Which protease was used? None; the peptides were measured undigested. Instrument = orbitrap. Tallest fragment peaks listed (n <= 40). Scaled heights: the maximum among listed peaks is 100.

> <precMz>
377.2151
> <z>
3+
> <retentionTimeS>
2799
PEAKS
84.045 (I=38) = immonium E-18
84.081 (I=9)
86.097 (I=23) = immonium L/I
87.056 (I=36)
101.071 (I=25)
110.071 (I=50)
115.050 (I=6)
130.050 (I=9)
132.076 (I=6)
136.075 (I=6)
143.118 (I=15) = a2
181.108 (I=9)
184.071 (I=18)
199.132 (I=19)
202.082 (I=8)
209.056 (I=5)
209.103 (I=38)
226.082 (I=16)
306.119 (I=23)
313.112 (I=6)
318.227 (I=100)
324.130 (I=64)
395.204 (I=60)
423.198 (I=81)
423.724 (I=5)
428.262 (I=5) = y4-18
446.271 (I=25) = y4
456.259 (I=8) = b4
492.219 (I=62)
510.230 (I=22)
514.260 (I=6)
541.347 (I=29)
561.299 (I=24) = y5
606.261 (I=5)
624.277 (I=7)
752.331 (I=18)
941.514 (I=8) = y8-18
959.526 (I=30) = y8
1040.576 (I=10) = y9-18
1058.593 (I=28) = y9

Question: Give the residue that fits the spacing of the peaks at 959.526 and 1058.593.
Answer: They sit 99.067 apart, and that matches valine (V) (residue mass 99.068).

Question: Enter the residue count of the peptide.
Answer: 10 residues long.

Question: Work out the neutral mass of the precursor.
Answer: Applying (m/z − 1.00728) × 3 yields 1128.623 Da.

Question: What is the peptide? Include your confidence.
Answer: AVRELDGRTL - almost certain, 99%

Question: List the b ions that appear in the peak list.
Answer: b4.